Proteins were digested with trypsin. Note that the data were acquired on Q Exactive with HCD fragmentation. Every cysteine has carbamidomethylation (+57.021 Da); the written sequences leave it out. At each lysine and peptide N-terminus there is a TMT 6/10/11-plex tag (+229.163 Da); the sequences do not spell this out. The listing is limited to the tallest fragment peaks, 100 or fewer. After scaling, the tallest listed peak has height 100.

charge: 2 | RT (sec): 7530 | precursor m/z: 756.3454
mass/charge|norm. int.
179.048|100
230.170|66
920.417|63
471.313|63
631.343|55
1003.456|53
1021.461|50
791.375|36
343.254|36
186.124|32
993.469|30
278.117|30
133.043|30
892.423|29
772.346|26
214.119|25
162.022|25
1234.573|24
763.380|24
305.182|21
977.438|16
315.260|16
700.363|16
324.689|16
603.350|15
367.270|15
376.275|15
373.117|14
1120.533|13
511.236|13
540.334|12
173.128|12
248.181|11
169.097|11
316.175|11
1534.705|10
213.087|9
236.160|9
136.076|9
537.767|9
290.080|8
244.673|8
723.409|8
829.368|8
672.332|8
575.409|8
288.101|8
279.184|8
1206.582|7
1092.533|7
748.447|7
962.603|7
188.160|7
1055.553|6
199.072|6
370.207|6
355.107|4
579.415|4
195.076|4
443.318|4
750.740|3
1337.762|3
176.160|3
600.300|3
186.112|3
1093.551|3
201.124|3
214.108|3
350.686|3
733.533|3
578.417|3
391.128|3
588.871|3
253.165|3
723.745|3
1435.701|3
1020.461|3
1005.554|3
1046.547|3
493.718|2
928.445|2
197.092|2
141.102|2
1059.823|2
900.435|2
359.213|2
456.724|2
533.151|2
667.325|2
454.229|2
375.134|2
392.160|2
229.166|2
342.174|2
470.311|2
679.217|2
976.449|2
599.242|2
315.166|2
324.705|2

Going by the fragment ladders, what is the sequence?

The precursor, m/z 756.3454 with charge state 2+, has neutral mass 1510.676 Da.

y series, read from the C-terminus, starting from water plus a proton (19.018):
y1 179.048: +160.030 = C(+57.02)
y2 278.117: +99.069 = V
y3 392.160: +114.043 = N
What remains between the final y ion and the whole peptide (MH+)? 1119.52 = an unread stretch

Take a proton (1.007) as the start and read the b series from the N-terminus:
b1 343.254: +342.247 = L/I with the terminal +229.16
b2 471.313: +128.059 = Q
b3 631.343: +160.030 = C(+57.02)
b4 791.375: +160.032 = C(+57.02)
b5 920.417: +129.042 = E
b6 1021.461: +101.044 = T
b7 1120.533: +99.072 = V
b8 1234.573: +114.040 = N
Final b -> MH+ less water: 259.10 = a gap consistent with C(+57.02) + V, or M + Q

With a calculated mass of 1510.678 Da, IQCCETVNVC is the matched peptide. Caveat: nothing in these steps tells L from I.

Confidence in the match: 99%
Peak labels: 179.05 -> y1; 278.12 -> y2; 392.16 -> y3; 343.25 -> b1; 471.31 -> b2; 631.34 -> b3; 791.38 -> b4; 920.42 -> b5; 1021.46 -> b6; 1120.53 -> b7; 1234.57 -> b8; 375.13 -> y3-NH3; 1003.46 -> b6-H2O; 315.26 -> a1; 443.32 -> a2; 603.35 -> a3; 763.38 -> a4; 892.42 -> a5; 993.47 -> a6; 1092.53 -> a7; 1206.58 -> a8; 173.13 -> int. TV-CO; 186.12 -> int. VN-CO; 201.12 -> int. TV; 214.12 -> int. VN; 290.08 -> int. CE; 315.17 -> int. TVN; 373.12 -> int. CET-H2O; 391.13 -> int. CET; 133.04 -> Imm-C(cam); 230.17 -> tag ion